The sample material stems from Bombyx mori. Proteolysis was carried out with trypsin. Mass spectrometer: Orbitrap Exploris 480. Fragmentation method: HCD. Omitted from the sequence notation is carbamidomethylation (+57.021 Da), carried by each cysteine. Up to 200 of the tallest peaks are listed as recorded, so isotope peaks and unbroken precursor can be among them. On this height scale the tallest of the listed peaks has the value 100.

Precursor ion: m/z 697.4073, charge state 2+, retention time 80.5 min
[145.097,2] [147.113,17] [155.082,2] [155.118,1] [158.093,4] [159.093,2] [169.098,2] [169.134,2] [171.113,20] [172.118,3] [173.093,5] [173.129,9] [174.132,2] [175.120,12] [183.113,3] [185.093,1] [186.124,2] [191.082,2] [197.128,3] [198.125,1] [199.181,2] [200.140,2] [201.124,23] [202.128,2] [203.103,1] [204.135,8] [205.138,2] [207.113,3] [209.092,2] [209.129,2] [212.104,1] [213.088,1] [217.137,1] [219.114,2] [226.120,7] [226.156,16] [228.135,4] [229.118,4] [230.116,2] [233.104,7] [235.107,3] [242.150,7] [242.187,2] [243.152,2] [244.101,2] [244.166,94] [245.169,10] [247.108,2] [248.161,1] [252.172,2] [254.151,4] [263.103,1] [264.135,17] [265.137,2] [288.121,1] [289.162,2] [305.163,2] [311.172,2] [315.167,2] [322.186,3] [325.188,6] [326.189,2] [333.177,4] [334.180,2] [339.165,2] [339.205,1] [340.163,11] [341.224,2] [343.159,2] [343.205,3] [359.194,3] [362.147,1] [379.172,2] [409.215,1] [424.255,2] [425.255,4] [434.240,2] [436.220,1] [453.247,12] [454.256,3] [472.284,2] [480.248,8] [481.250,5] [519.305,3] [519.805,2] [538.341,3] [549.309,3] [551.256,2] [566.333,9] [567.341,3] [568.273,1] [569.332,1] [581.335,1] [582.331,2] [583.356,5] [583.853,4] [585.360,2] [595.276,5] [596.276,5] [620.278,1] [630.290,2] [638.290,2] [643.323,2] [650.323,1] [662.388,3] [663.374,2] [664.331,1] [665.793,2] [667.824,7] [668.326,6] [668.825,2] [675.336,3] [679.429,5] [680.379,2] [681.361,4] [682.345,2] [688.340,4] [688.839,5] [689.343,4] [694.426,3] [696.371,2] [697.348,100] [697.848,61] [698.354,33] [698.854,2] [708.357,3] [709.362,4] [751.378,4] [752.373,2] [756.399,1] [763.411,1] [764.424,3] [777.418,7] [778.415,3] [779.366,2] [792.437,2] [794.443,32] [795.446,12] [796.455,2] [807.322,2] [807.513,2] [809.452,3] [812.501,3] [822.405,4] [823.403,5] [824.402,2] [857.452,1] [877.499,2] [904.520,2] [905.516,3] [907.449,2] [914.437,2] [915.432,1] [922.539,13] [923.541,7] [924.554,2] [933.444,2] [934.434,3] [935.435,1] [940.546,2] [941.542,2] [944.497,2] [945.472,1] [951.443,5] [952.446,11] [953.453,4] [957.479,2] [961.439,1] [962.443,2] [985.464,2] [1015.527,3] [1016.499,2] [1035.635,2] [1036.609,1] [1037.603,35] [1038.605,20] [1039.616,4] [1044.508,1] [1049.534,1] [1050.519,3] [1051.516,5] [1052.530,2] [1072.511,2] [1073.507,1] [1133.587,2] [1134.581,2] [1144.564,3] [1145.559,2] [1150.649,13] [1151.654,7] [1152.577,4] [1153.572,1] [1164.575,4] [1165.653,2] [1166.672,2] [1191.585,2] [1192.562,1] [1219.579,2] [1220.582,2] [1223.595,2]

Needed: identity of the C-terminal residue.
The residue is lysine (K).

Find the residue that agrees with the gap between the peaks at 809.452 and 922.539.
Observed difference: 113.087. Matching residue: leucine or isoleucine (L/I). Residue mass: 113.084.

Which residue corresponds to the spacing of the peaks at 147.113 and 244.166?
The separation is 97.053, consistent with proline (P) at residue mass 97.053.

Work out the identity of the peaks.
147.113 (y1); 201.124 (a2); 202.128 (a2 iso1); 226.156 (y2-H2O); 229.118 (b2); 244.166 (y2); 245.169 (y2 iso1); 339.205 (b3-H2O); 340.163 (int(PQN)); 359.194 (y3); 453.247 (int(PQNL)); 472.284 (y4); 519.305 (y9++); 519.805 (y9++ iso1); 566.333 (int(PQNLL)); 567.341 (int(PQNLL) iso1); 582.331 (b5); 583.356 (y10++); 583.853 (y10++ iso1); 585.360 (y5); 792.437 (b7-NH3); 809.452 (b7); 812.501 (y7); 904.520 (b8-H2O); 905.516 (b8-NH3); 922.539 (b8); 923.541 (b8 iso1); 940.546 (y8); 941.542 (y8 iso1); 1035.635 (b9); 1037.603 (y9); 1038.605 (y9 iso1); 1039.616 (y9 iso2); 1150.649 (b10); 1151.654 (b10 iso1)

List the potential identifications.
DIKPQNLLLDPK (99%)